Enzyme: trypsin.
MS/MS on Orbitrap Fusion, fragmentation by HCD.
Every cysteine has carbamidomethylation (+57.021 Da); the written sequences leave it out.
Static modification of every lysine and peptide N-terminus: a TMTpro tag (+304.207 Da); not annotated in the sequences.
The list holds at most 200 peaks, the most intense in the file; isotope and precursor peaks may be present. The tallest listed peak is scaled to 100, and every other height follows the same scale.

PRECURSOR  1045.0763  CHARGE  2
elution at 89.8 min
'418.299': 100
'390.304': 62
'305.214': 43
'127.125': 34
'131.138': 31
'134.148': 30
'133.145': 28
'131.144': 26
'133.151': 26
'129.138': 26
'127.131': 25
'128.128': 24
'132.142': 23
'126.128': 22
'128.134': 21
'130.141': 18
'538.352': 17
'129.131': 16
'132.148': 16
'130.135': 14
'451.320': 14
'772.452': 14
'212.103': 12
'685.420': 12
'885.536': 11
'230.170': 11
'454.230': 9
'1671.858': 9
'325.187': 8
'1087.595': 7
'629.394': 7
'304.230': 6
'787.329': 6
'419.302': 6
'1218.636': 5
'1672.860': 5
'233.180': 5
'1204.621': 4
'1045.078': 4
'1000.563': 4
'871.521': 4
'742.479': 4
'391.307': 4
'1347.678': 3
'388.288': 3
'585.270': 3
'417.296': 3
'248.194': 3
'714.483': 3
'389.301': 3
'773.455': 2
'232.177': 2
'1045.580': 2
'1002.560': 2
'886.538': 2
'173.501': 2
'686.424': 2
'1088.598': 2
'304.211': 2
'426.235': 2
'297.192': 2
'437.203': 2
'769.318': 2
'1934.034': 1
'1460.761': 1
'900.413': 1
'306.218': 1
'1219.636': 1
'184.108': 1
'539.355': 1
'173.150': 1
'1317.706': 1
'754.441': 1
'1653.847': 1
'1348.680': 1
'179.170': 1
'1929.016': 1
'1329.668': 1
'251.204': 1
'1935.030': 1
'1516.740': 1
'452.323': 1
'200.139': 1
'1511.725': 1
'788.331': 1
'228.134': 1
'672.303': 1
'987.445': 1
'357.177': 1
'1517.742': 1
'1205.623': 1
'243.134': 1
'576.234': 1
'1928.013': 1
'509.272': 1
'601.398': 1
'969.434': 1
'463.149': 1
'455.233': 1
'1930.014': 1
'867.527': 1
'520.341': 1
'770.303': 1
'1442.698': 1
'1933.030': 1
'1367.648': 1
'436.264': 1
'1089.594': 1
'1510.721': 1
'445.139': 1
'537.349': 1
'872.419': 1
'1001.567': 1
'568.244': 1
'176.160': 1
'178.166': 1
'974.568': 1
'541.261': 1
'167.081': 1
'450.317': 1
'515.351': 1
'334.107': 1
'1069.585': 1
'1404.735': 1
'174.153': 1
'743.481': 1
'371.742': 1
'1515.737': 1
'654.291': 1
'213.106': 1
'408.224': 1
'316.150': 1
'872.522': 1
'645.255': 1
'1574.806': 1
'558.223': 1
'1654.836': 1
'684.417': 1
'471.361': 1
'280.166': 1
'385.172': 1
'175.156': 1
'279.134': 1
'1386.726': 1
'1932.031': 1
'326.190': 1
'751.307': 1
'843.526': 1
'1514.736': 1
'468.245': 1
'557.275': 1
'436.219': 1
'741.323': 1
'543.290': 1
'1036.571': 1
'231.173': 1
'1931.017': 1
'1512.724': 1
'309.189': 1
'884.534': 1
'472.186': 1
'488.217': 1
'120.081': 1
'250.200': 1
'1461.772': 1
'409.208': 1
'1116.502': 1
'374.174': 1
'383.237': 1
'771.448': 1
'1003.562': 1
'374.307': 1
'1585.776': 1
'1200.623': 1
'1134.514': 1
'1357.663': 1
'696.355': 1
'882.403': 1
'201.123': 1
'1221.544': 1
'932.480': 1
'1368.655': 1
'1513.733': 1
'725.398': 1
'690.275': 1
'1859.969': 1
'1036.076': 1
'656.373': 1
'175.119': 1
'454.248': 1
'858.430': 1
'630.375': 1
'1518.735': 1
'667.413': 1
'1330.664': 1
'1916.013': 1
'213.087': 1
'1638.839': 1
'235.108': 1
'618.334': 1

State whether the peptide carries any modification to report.
No, none.

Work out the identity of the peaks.
imm F 120.08 | tag reporter 126.13 | tag reporter 127.13 | tag reporter 127.13 | tag reporter 128.13 | tag reporter 128.13 | tag reporter 129.13 | tag reporter 129.14 | tag reporter 130.14 | tag reporter 130.14 | tag reporter 131.14 | tag reporter 131.14 | tag reporter 132.14 | tag reporter 132.15 | tag reporter 133.15 | tag reporter 133.15 | tag reporter 134.15 | int. PN-CO 184.11 | int. NI-CO 200.14 | int. LS 201.12 | int. PN 212.10 | int. PN 13C 213.11 | int. NI 228.13 | int. SF 235.11 | int. IE 243.13 | tag ion 305.21 | tag ion 13C 306.22 | int. SDL 316.15 | int. PNI 325.19 | int. PNI 13C 326.19 | int. MSD 334.11 | int. NIE 357.18 | int. IEM 374.17 | a1 390.30 | a1 13C 391.31 | b1 418.30 | b1 13C 419.30 | y1 451.32 | y1 13C 452.32 | int. PNIE 454.23 | int. PNIE 13C 455.23 | int. EMSD 463.15 | int. NIEM 488.22 | b2 515.35 | y2-H2O 520.34 | y2 538.35 | y2 13C 539.36 | int. PNIEM 585.27 | a3 601.40 | b3 629.39 | y3-H2O 667.41 | int. PNIEMS 672.30 | y3 685.42 | y3 13C 686.42 | a4 714.48 | b4 742.48 | b4 13C 743.48 | y4-H2O 754.44 | y4 772.45 | y4 13C 773.46 | a5 843.53 | y5-H2O 867.53 | b5 871.52 | b5 13C 872.52 | y5 885.54 | y5 13C 886.54 | a6 974.57 | y6 1000.56 | y6 13C 1001.57 | b6 1002.56 | b6 13C 1003.56 | precursor-H2O++ 1036.08 | precursor-NH3++ 1036.57 | precursor++ 1045.08 | precursor++ 13C 1045.58 | y7-H2O 1069.59 | y7 1087.60 | y7 13C 1088.60 | y7 13C2 1089.59 | y8-H2O 1200.62 | b8 1204.62 | b8 13C 1205.62 | y8 1218.64 | y8 13C 1219.64 | b9 1317.71 | y9-H2O 1329.67 | y9-H2O 13C 1330.66 | y9 1347.68 | y9 13C 1348.68 | b10-H2O 1386.73 | b10 1404.74 | y10 1460.76 | y10 13C 1461.77 | y11 1574.81 | b12 1638.84 | y12-H2O 1653.85 | y12 1671.86 | y12 13C 1672.86

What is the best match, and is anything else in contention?
IPNIEMSDLSFSK
Match confidence: 0.99

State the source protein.
Beta-2-microglobulin (B2m, P07151), residues 66 to 78.